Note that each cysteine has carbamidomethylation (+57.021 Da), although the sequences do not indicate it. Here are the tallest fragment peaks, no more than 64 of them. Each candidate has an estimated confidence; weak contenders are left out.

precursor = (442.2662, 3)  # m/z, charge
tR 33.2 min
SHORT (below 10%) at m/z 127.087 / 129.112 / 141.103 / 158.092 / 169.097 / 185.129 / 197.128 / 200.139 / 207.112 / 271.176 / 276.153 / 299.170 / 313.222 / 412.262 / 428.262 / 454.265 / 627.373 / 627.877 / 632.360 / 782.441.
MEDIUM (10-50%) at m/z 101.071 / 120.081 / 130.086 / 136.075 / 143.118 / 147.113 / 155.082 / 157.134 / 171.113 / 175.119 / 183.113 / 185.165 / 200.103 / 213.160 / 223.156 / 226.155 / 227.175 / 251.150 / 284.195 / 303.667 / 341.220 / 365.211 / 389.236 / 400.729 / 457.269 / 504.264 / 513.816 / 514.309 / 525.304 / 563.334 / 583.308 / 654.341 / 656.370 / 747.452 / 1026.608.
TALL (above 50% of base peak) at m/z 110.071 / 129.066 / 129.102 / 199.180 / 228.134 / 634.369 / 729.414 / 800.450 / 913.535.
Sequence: AGAVLIAPKDLEK [confident]
PTMs: none; Elemental formula: C60H105N15O18; Error: +0.4 ppm; Explained intensity: 51%; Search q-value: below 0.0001; Order not shown by the fragments: none
What each peak is:
y7+ 800.450
y6+ 729.414
b2+ 129.066
y1-H2O+ 129.102
y8+ 913.535
int. GAV 228.134
a2+ 101.071
y1+ 147.113
y6++ 365.211
y7++ 400.729
y9++ 513.816
b3+ 200.103
y1-NH3+ 130.086
int. GAVL 341.220
y4+ 504.264
int. PKDLE 583.308
y9+ 1026.608
int. AVL 284.195
y8++ 457.269
y3+ 389.236
a4+ 271.176
y5+ 632.360
y7-H2O+ 782.441
b5+ 412.262
y12++ M+1 627.877
int. PKDL 454.265
y12++ 627.373
b4+ 299.170
y2+ 276.153

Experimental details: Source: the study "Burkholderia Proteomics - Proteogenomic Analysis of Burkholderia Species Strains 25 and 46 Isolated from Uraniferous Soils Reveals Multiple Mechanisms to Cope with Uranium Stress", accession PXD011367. The sample was obtained from Burkholderia sp. H5.7(2011). Sample details: strain: SRS-46; genome: SAMN08567954; material: cells; treatment: uranyl nitrate; dose: 1000 µM uranium; time: 1 day; medium: 4 M medium with 0.04% yeast extract. The proteins underwent trypsin digestion. The data come from Q Exactive.